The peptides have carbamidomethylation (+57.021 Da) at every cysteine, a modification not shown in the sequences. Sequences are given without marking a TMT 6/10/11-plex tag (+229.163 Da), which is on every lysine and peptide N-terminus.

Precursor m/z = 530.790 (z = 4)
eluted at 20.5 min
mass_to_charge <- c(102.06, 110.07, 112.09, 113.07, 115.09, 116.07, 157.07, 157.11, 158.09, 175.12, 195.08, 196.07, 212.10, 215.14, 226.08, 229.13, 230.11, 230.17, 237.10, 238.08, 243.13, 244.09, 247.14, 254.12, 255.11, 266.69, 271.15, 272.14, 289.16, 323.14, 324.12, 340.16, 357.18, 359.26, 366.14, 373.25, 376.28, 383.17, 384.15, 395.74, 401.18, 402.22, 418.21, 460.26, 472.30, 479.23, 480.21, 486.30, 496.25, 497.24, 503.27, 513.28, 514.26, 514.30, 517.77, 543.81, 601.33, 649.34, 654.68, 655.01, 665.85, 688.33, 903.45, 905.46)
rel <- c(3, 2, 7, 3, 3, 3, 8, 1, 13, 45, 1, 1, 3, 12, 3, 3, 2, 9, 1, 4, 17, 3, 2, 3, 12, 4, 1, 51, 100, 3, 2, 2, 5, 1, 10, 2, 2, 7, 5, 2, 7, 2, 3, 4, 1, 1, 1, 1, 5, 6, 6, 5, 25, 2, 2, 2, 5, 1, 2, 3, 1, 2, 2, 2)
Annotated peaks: 102.06 is immonium E, 112.09 is immonium R-NH3, 157.11 is y(1)-H2O, 158.09 is y(1)-NH3, 175.12 is y(1), 230.17 is intact tag, 266.69 is y(2)(2+), 373.25 is b(3)(2+), 395.74 is y(4)(2+), 460.26 is y(5)(2+), 486.30 is b(5)(2+), 517.77 is y(6)(2+), 543.81 is b(6)(2+), 601.33 is b(7)(2+), 665.85 is b(8)(2+), 688.33 is y(9)(2+)
Putative peptide: GKTPEDDEEEKR, probability 0.90
Matched intensity: 23% | Bonds covered: 7 of 11 | From protein: Mitochondrial inner membrane m-AAA protease component paraplegin (Spg7, Q3ULF4) | Protein positions: 118-129 | Protein's organism: Mus musculus | Order not shown by the fragments: G1-T3, P4-E5

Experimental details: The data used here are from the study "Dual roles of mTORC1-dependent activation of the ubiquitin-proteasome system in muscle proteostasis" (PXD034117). Taxon: Mus musculus. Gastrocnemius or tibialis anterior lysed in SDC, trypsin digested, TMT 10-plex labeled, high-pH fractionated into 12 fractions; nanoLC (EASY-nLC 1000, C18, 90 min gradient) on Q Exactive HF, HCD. Sample conditions: material: skeletal muscle. The sample was digested using trypsin. Run on Q Exactive HF.